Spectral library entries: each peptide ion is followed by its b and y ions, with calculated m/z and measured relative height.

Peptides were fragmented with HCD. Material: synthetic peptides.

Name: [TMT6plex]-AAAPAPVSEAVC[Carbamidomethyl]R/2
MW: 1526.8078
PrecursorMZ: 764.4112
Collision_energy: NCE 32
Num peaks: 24
175.12 17 y1
301.21 42 b1
335.15 3 y2
372.24 68 b2
434.22 2 y3
443.28 100 b3
459.23 4 y8++
505.26 24 y4
540.33 4 b4
543.27 2 y10++
611.37 35 b5
634.30 2 y5
721.33 5 y6
807.49 9 b7
820.40 1 y7
894.52 3 b8
917.45 21 y8
988.49 7 y9
1023.57 9 b9
1085.54 98 y10
1094.60 8 b10
1156.58 25 y11
1193.67 6 b11
1227.61 27 y12

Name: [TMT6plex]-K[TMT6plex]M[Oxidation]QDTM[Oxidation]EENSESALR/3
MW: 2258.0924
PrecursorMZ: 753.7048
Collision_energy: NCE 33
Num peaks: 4
175.12 40 y1
446.27 40 y4
489.28 100 b4++
776.39 20 y7

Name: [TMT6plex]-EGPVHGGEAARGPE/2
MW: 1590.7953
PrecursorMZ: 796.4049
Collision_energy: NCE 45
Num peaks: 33
148.06 2 y1
245.11 50 y2
302.13 24 y3
359.21 90 b1
416.23 69 b2
422.20 2 y9++
432.23 38 b7++
458.24 15 y4
490.73 12 y10++
496.75 61 b8++
513.29 32 b3
529.27 11 y5
532.27 23 b9++
567.79 4 b10++
600.31 41 y6
612.36 100 b4
617.30 3 y13++
645.84 5 b11++
674.35 1 b12++
722.88 1 b13++
729.35 5 y7
749.41 23 b5
786.37 17 y8
806.44 8 b6
843.40 74 y9
863.46 7 b7
980.45 39 y10
992.50 16 b8
1063.54 7 b9
1079.52 8 y11
1134.57 6 b10
1176.58 15 y12
1233.60 43 y13

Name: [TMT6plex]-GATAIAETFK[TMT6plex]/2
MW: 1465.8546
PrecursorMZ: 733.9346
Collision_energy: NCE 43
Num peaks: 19
287.19 40 b1
358.23 47 b2
376.28 50 y1
459.28 65 b3
469.28 2 y6++
523.34 25 y2
530.31 100 b4
624.39 23 y3
643.40 45 b5
714.43 25 b6
753.43 10 y4
824.47 18 y5
843.48 20 b7
937.56 5 y6
944.53 7 b8
1008.59 3 y7
1091.59 2 b9
1109.64 4 y8
1180.68 1 y9

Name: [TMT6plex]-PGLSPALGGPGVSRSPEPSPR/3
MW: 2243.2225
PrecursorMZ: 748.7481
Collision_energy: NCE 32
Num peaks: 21
175.12 26 y1
272.17 13 y2
359.20 7 y3
384.24 15 b2
456.26 100 y4
497.33 21 b3
584.36 34 b4
682.35 12 y6
738.43 10 b14++
752.45 29 b6
769.38 15 y7
781.95 4 b15++
830.94 22 y17++
865.53 9 b7
874.46 18 y18++
894.99 53 b17++
922.56 9 b8
979.58 17 b9
987.04 9 b19++
1035.56 14 b20++
1133.65 5 b11

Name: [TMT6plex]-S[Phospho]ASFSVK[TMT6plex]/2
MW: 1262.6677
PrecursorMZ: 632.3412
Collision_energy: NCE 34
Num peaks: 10
376.28 100 y1
397.17 37 b1
468.21 2 b2
475.34 32 y2
555.24 4 b3
562.38 49 y3
702.31 3 b4
789.34 3 b5
796.48 30 y5
867.51 33 y6

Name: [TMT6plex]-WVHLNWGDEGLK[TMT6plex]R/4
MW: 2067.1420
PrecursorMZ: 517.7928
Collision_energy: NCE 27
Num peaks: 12
326.69 79 b3++
351.74 21 y4++
383.23 21 b4++
416.27 79 y5++
440.26 43 b5++
502.29 36 y7++
515.32 21 b2
533.30 7 b6++
595.33 57 y8++
619.32 36 b8++
652.35 100 y9++
708.89 29 y10++

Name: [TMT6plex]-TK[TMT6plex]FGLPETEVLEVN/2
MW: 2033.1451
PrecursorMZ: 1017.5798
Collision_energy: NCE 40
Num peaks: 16
133.06 10 y1
232.13 4 y2
331.22 3 b1
616.38 42 b7++
666.90 36 b8++
688.48 8 b2
731.42 100 b9++
780.96 21 b10++
835.54 7 b3
837.50 3 b11++
892.57 20 b4
1005.65 32 b5
1231.75 6 b7
1332.79 2 b8
1461.84 6 b9
1560.90 1 b10

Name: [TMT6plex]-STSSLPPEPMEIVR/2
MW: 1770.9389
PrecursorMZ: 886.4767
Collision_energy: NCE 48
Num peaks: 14
175.12 68 y1
274.19 14 y2
317.20 41 b1
387.27 19 y3
418.25 30 b2
505.28 61 b3
516.31 9 y4
592.31 100 b4
647.35 4 y5
705.40 49 b5
744.41 54 y6
970.50 13 y8
1028.55 5 b8
1067.56 22 y9